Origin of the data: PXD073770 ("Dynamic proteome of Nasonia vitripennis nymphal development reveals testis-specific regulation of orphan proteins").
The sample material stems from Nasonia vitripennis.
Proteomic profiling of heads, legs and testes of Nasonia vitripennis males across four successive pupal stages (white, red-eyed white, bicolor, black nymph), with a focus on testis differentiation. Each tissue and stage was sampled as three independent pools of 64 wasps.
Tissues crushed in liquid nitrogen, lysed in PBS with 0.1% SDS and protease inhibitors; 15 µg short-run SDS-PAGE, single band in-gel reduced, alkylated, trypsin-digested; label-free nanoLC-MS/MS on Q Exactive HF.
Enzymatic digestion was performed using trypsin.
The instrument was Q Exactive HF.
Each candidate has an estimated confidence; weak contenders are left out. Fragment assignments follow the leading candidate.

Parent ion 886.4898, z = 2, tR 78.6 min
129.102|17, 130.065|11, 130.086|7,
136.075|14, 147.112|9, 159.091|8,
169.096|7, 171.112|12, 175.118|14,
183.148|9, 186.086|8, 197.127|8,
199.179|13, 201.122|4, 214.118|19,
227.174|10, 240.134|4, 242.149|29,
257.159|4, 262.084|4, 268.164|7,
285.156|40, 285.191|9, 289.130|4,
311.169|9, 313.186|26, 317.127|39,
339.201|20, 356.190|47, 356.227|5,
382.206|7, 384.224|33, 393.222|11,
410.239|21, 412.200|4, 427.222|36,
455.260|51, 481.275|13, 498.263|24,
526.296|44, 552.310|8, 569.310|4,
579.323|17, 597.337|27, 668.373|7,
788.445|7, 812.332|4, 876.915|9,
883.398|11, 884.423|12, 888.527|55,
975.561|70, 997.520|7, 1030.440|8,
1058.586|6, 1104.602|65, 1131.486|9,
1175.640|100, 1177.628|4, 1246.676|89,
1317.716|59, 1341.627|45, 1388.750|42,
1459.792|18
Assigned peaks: 175.118 -> y1 +R, 393.222 -> y3 +FA, 579.323 -> y5 +SV, 888.527 -> y8 +PVI, 975.561 -> y9 +S, 1104.602 -> y10 +E, 1175.640 -> y11 +A, 1246.676 -> y12 +A, 1317.716 -> y13 +A, 1388.750 -> y14 +A, 1459.792 -> y15 +A, 171.112 -> b2 +VA, 242.149 -> b3 +A, 313.186 -> b4 +A, 384.224 -> b5 +A, 455.260 -> b6 +A, 526.296 -> b7 +A, 597.337 -> b8 +A, 668.373 -> b9 +A, 285.191 -> a4, 356.227 -> a5, 197.127 -> int. PV, 201.122 -> int. IS, 214.118 -> int. AAA, 285.156 -> int. AAAA
Peptide call: VAAAAAAAAESPVISVFAR - almost certain, 99%
Elemental formula: C79H130N22O24
Theoretical neutral mass: 1770.9628 Da
Error: +1.2 ppm
Protein: RING-type E3 ubiquitin transferase (100123630, A0A7M7IXW0)
Location: 615-633
Measured neutral mass: 1770.965 Da